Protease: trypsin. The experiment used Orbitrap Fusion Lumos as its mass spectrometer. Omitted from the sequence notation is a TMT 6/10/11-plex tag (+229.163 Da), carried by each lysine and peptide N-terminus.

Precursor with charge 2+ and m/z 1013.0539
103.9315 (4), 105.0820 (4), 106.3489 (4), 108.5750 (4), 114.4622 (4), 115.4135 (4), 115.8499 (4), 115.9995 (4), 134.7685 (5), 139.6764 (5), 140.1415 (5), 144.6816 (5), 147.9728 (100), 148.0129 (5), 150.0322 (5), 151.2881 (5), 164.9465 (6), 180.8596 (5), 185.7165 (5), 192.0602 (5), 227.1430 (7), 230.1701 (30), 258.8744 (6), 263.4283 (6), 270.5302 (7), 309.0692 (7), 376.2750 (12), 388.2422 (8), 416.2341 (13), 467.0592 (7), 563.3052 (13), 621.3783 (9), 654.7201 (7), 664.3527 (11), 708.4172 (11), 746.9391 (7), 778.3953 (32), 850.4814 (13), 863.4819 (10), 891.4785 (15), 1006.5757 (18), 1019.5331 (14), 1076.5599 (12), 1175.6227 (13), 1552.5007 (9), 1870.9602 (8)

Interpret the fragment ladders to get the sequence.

The 2+ precursor at m/z 1013.0539 corresponds to a neutral mass of 2024.093 Da.

Reading from the C-terminal end, the y series starts at water plus a proton (19.018):
y1 376.2750: +357.2572 = K(+229.16)
y? 621.3783: +245.1033 = possibly M + N
y? 708.4172: +87.0389 = S
y? 850.4814: +142.0642 = possibly A + A
y? 1006.5757: +156.0943 = possibly R, or G + V
What is left from the last y ion to MH+: 1018.52 = residues left unassigned

The b series is read from the N-terminus and starts from a proton (1.007):
b? 416.2341: +415.2268 = possibly W, or A + D, or E + G, after taking off the terminal +229.16
b? 563.3052: +147.0711 = F
b? 664.3527: +101.0475 = T
b? 778.3953: +114.0426 = N
b? 891.4785: +113.0832 = L/I
b? 1019.5331: +128.0546 = Q
b? 1076.5599: +57.0268 = G
b? 1175.6227: +99.0628 = V

Combined: <415.2268>FTNLQGV<142.0642>S<245.1033>K. These steps give only the mass of each gap. I and L are not distinguished.

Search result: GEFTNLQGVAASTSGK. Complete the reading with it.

415.2268 = (tmt)-GE (calculated 415.227)
142.0642 = AA (calculated 142.074)
245.1033 = TSG (calculated 245.101)
Calculated mass 2024.094 Da; observed 2024.093 Da.

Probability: 0.99
Fragment assignments: 230.1701 [whole tag], 376.2750 [y1+], 388.2422 [a2+], 416.2341 [b2+], 563.3052 [b3+], 621.3783 [y4+], 664.3527 [b4+], 708.4172 [y5+], 778.3953 [b5+], 850.4814 [y7+], 863.4819 [a6+], 891.4785 [b6+], 1006.5757 [y9+], 1019.5331 [b7+], 1076.5599 [b8+], 1175.6227 [b9+]